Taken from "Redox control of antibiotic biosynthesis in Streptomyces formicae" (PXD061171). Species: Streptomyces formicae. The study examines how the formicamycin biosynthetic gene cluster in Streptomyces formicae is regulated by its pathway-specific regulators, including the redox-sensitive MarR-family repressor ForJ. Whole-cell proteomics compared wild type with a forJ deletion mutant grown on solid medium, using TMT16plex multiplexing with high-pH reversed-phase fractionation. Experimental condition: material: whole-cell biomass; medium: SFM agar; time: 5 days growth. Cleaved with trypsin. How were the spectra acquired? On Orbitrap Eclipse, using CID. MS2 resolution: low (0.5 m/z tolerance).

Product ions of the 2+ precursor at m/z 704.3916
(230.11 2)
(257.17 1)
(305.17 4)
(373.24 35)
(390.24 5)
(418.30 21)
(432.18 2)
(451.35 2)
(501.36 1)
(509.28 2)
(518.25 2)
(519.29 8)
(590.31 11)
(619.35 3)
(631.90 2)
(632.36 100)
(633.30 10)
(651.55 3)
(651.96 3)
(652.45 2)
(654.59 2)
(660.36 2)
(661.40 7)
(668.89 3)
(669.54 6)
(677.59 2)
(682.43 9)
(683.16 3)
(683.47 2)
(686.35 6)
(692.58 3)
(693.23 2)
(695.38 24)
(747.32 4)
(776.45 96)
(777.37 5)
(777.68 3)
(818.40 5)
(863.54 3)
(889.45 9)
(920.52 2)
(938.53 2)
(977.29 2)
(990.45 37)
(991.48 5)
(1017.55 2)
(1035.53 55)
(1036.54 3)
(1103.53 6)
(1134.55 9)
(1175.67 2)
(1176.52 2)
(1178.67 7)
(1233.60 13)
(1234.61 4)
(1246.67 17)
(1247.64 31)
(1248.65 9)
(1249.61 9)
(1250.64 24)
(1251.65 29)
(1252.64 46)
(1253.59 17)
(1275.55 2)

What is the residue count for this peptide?
It contains 11 residues.

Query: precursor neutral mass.
Result 1406.769 Da; calc: (m/z − 1.00728) × 2.

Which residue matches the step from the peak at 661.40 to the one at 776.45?
Taking the difference yields 115.05, in agreement with aspartate (D), residue mass 115.03.

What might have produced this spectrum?
[TMTpro]-LTAADSGDVVR (0.99)

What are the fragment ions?
373.24  y3
632.36  y6
747.32  y7
818.40  y8
889.45  y9
990.45  y10
418.30  b1
519.29  b2
590.31  b3
661.40  b4
776.45  b5
863.54  b6
920.52  b7
1035.53  b8
1134.55  b9
1233.60  b10
501.36  b2-18
390.24  a1
695.38  p-18(2+)
633.30  y6 13C
777.37  b5 13C
991.48  y10 13C
1036.54  b8 13C
1234.61  b10 13C

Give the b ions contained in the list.
b1, b2, b3, b4, b5, b6, b7, b8, b9 and b10.

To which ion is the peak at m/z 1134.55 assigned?
The ion b9 gives the peak at m/z 1134.55; it corresponds to the first 9 residues (LTAADSGDV), charge 1+.

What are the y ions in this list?
y3, y6, y7, y8, y9 and y10.